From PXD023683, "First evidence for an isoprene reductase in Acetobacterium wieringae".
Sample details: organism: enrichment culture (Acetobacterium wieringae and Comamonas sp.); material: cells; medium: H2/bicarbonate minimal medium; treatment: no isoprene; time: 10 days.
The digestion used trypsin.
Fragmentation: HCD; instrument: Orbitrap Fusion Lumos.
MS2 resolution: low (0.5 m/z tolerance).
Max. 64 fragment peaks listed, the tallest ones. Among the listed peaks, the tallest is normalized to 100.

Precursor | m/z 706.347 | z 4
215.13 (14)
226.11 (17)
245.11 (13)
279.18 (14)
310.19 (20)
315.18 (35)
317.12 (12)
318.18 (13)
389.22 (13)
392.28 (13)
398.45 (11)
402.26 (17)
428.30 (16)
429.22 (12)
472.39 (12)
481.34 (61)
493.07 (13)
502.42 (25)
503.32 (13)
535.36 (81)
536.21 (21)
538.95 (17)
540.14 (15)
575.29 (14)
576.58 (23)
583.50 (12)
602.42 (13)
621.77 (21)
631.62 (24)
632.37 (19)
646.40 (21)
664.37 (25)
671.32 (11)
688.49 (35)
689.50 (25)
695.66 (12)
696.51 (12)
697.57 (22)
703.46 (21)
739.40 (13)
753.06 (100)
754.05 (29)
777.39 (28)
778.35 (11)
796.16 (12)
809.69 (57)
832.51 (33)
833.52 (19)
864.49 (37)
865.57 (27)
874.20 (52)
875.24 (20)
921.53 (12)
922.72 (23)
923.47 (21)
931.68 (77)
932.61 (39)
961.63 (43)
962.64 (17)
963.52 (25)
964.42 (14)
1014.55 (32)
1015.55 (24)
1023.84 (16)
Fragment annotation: 310.19 y2 +YK, 535.36 y4 +PQ, 664.37 y5 +E, 777.39 y6 +L, 389.22 y6++, 864.49 y7 +S, 961.63 y8 +P, 481.34 y8++, 688.49 b12++, 753.06 b13++ +E, 931.68 b16++ +LED, 1023.84 b18++ +PS, 646.40 y5-H2O, 226.11 b2-H2O, 703.46 b6-H2O, 921.53 b8-H2O, 1014.55 b18-H2O++, 538.95 b9++ or y9++, 809.69 y14++ or b14++, 874.20 y15++ or b15++, 536.21 y4 13C, 778.35 y6 13C, 962.64 y8 13C
Putative IDs: {"DKNILHMSHEGLELEDPSLEPQYK": "99%"}
Modifications: none | Elemental formula: C123H192N32O42S | Cleavages seen: 8 of 23 | Observed mass: 2821.359 Da